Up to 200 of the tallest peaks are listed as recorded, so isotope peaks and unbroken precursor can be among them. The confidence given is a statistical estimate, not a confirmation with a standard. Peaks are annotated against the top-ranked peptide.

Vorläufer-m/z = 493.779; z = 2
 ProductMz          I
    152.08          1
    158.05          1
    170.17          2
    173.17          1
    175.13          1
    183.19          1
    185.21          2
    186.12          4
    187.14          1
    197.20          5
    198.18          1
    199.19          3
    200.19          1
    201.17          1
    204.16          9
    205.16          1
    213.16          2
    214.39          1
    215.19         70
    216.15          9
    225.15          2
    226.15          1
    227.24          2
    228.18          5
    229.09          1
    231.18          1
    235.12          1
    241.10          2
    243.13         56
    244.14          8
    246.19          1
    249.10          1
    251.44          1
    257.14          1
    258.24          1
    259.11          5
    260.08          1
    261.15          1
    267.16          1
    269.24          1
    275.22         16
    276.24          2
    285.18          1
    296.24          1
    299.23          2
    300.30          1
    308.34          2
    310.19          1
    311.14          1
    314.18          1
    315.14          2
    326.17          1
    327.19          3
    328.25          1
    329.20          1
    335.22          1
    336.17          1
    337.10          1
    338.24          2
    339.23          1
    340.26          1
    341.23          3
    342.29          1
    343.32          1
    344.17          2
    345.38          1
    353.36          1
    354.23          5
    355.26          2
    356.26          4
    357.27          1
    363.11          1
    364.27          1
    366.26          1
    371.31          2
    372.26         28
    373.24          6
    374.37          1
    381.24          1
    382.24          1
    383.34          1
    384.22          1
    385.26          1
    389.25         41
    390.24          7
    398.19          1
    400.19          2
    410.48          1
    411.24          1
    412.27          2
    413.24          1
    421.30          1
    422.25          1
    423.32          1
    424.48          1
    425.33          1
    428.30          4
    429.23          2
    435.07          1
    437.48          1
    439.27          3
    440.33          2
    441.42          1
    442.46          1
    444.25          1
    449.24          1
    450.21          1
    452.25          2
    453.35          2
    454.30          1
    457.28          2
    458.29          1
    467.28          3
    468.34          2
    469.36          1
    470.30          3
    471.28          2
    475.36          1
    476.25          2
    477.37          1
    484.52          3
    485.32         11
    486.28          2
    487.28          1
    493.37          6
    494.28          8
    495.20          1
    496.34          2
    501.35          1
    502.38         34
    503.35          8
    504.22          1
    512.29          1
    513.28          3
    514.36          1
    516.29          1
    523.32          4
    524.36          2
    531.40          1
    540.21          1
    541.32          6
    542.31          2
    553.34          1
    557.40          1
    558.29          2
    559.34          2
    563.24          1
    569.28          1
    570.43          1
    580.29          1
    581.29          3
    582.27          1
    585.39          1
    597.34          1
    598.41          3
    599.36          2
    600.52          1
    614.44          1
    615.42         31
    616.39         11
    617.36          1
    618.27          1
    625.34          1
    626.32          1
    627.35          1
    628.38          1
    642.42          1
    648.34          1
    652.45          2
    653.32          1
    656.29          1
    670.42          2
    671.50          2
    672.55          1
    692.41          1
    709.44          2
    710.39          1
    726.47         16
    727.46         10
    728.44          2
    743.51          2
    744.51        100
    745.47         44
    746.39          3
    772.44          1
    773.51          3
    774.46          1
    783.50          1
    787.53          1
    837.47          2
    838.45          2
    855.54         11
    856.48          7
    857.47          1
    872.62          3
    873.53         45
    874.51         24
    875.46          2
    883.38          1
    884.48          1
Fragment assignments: 204.16: y2 +GK, 275.22: y3 +A, 389.25: y4 +N, 502.38: y5 +I, 615.42: y6 +L, 744.51: y7 +E, 873.53: y8 +E, 243.13: b2 +LE, 372.26: b3 +E, 726.47: y7-H2O, 855.54: y8-H2O, 354.23: b3-H2O, 467.28: b4-H2O, 215.19: a2, 373.24: b3 isotope, 390.24: y4 isotope, 503.35: y5 isotope, 616.39: y6 isotope, 745.47: y7 isotope, 874.51: y8 isotope
Leading candidate: LEELINAGK, probability 0.99
Modifications: none
Chemical formula: C43H75N11O15
Calculated mass: 985.5444 Da
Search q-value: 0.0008

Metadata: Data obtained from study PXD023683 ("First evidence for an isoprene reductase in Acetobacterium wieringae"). The sample: organism: enrichment culture (Acetobacterium wieringae and Comamonas sp.); material: cells; medium: H2/bicarbonate minimal medium; treatment: no isoprene; time: 10 days. The proteins were cleaved with trypsin. Acquisition details: instrument Orbitrap Fusion Lumos, fragmentation HCD. Expect fragment mass errors of up to 0.5 m/z.